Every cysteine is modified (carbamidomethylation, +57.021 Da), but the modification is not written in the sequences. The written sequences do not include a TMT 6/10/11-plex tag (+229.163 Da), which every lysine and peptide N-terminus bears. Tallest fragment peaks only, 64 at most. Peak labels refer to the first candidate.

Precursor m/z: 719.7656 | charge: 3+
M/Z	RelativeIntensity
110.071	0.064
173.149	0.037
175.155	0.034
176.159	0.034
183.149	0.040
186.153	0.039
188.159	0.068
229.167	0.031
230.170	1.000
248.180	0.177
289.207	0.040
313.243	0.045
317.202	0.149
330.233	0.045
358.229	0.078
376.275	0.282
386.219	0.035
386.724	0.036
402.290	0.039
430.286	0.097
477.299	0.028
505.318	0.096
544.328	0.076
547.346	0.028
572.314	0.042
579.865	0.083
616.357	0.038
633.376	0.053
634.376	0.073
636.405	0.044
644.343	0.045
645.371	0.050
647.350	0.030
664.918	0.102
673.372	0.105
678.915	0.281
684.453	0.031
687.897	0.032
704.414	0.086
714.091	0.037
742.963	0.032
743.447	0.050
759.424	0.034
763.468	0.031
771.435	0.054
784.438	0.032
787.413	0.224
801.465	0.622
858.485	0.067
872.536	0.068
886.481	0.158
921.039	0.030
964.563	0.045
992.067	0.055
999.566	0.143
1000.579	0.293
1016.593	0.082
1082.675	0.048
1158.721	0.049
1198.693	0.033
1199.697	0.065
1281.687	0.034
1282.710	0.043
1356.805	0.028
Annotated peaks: 230.170 (cleaved tag) | 289.207 (a1) | 317.202 (b1) | 376.275 (y1) | 402.290 (a2) | 430.286 (b2) | 505.318 (y2) | 544.328 (b3) | 579.865 (y6 2+) | 633.376 (y3) | 636.405 (y7 2+) | 673.372 (b4) | 678.915 (b8 2+) | 704.414 (y4) | 714.091 (precursor-NH3 3+) | 742.963 (y9 2+) | 759.424 (a5) | 784.438 (y5-NH3) | 787.413 (b5) | 801.465 (y5) | 858.485 (a6) | 886.481 (b6) | 921.039 (y12 2+) | 999.566 (b7) | 1158.721 (y6)
First choice: SLNENVLKPAQEK (99%)
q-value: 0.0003
Observed mass: 2156.275 Da
Specificity: one end was not made by the enzyme
Order not fixed by the main ion series: none

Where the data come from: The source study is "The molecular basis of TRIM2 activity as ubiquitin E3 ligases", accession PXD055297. Organisms in this study: Homo sapiens and Mus musculus. Sample details: method: TMT isobaric labelling, high pH reversed-phase fractionation, nanoLC-MS/MS DDA; fraction: fraction 3. The digestion used trypsin. The peptide ions were fragmented by HCD.